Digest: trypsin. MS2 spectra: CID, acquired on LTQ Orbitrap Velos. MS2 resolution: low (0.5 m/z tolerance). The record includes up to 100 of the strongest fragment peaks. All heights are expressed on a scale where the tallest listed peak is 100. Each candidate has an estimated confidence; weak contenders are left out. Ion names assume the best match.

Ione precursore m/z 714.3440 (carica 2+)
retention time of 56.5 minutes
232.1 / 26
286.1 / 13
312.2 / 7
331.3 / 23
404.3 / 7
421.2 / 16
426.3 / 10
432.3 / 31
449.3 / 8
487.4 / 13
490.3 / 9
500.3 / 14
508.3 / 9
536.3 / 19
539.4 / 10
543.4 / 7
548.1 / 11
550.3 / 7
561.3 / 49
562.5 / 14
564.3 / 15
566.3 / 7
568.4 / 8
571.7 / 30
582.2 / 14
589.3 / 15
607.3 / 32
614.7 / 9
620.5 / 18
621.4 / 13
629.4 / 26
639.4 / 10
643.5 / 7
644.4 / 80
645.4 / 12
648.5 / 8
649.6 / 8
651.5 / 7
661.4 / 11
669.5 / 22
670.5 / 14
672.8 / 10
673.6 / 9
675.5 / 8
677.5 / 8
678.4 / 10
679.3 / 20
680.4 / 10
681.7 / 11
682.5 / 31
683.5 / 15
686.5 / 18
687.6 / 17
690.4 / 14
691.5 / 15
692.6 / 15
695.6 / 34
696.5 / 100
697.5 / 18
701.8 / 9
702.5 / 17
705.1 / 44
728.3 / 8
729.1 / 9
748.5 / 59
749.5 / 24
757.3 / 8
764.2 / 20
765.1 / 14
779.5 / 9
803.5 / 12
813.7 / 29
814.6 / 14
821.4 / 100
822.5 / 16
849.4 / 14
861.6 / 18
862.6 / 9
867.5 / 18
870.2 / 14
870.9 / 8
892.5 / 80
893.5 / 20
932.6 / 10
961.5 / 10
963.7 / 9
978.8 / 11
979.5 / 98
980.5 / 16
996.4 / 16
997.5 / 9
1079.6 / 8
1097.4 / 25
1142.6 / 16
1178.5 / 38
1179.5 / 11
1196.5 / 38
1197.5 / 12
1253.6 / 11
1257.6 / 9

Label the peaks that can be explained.
y2 = 232.1 | b3 = 286.1 | y3 = 331.3 | a4 = 421.2 | y4 = 432.3 | b4 = 449.3 | y9^2+ = 490.3 | a5 = 508.3 | b5 = 536.3 | y5-18 = 543.4 | y5 = 561.3 | y5 13C = 562.5 | b6-18 = 589.3 | b6 = 607.3 | y11^2+ = 629.4 | b7-18 = 702.5 | p-18^2+ = 705.1 | y7 = 821.4 | y7 13C = 822.5 | b8-18 = 849.4 | b8 = 867.5 | y8 = 892.5 | y8 13C = 893.5 | y9-18 = 961.5 | y9 = 979.5 | y9 13C = 980.5 | y10 = 1142.6 | b11-18 = 1178.5 | b11-18 13C = 1179.5 | b11 = 1196.5 | b11 13C = 1197.5 | b12 = 1253.6 | y11 = 1257.6

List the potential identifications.
GLDYSALM(+15.99)ETVGR - 0.99

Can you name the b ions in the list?
b3, b4, b5, b6, b8, b11 and b12.

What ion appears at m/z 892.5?
For m/z 892.5, the assignment is y8: the last 8 residues (ALMETVGR), charge 1+.

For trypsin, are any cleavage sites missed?
No missed cleavages.